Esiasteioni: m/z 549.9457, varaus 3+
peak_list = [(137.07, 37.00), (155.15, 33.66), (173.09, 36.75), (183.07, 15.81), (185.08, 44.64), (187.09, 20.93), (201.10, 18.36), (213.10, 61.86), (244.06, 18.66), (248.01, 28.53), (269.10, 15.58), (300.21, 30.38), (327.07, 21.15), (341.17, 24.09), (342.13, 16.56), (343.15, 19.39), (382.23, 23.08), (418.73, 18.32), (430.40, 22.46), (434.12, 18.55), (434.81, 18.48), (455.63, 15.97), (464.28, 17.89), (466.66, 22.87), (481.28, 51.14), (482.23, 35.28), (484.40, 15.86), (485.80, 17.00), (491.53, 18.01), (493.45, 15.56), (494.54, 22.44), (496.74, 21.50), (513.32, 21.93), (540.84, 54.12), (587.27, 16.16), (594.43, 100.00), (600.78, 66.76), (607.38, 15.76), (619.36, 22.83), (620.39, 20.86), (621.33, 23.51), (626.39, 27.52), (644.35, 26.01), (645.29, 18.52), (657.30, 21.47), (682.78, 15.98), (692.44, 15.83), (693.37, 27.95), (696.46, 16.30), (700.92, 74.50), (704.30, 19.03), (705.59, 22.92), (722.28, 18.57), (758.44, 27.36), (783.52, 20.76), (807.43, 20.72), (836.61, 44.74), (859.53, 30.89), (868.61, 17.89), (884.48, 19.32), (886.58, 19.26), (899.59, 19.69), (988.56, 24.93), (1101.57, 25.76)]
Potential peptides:
1. SC(+57.02)SLVLEHQPDNIK(+8.01): secure, 99%
Chemical formula: C63[13C]6H114N18[15N]2O24S; Precursor neutral mass: 1646.815 Da; Stretches of unproven order: S1-C2, P10-D11, N12-I13
Assigned peaks:
mz,ion
137.07,y1-H2O
155.15,y1
248.01,b2
382.23,y3
430.40,y7++
594.43,y5
600.78,y10++
657.30,y11++
700.92,y12++
722.28,y6
859.53,y7
988.56,y8
1101.57,y9

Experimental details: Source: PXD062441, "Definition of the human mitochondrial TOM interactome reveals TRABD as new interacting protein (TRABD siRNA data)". The sample was sourced from Homo sapiens. The sample: strain: HEK293 Flp-In T-REx; material: whole cell lysate; medium: SILAC DMEM high glucose with 10% dialyzed FBS; time: 72 h after siRNA transfection; silac mix: TRABD siRNA versus non-targeting siRNA. Proteolysis was carried out with trypsin. Acquisition: HCD on Orbitrap Ascend. Fragments were measured at unit resolution, so match them within 0.5 m/z.